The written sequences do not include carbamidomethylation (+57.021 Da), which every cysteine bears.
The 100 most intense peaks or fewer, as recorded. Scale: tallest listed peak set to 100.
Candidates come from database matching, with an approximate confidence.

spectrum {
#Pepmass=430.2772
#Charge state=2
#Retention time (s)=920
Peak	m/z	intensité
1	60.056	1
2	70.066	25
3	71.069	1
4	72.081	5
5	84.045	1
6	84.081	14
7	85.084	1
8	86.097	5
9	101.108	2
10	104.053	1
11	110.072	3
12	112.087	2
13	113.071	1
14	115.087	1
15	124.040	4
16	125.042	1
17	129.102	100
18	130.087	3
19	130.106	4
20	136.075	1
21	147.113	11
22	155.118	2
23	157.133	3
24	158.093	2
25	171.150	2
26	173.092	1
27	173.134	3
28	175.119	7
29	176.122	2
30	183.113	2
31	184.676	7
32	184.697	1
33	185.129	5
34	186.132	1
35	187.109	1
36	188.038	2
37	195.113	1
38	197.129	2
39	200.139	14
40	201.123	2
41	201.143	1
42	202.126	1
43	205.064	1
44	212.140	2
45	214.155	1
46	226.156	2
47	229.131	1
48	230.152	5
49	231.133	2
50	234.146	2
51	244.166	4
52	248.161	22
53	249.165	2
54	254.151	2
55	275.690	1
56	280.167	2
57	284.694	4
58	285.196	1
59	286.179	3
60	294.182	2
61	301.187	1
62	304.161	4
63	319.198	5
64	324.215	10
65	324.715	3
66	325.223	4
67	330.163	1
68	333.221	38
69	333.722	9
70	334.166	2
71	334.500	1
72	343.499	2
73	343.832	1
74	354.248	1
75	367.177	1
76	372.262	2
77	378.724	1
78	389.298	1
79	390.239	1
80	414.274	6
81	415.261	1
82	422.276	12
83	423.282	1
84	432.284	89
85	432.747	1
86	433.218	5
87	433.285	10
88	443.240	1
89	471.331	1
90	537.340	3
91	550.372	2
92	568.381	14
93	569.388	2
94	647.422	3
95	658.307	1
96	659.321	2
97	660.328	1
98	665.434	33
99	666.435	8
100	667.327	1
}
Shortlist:
1. PPPPVPKK	strong
Calculated mass: 858.5327 Da | Error: +8.3 ppm | Matched intensity: 51% | Cleavages seen: 5 of 7 | Protein's organism: Homo sapiens | Order not fixed by the main ion series: P6-K7
Labelled peaks: 70.066 = imm. P; 71.069 = imm. P isotope; 72.081 = imm. V; 84.081 = imm. K-17; 85.084 = imm. K-17 isotope; 101.108 = imm. K; 129.102 = y1-18; 130.087 = y1-17; 130.106 = y1-18 isotope; 147.113 = y1; 195.113 = b2; 284.694 = y5^2; 285.196 = y5^2 isotope; 294.182 = internal PPV; 325.223 = internal VPK; 333.221 = y6^2; 333.722 = y6^2 isotope; 354.248 = y3-18; 372.262 = y3; 422.276 = internal PVPK; 423.282 = internal PVPK isotope; 471.331 = y4; 568.381 = y5; 569.388 = y5 isotope; 665.434 = y6; 666.435 = y6 isotope

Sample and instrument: Species of origin: Homo sapiens. Conditions of this sample: material: high-grade serous ovarian tumour tissue; clinical group: high-grade serous ovarian cancer. Cleaved with trypsin. Peptides were fragmented with HCD.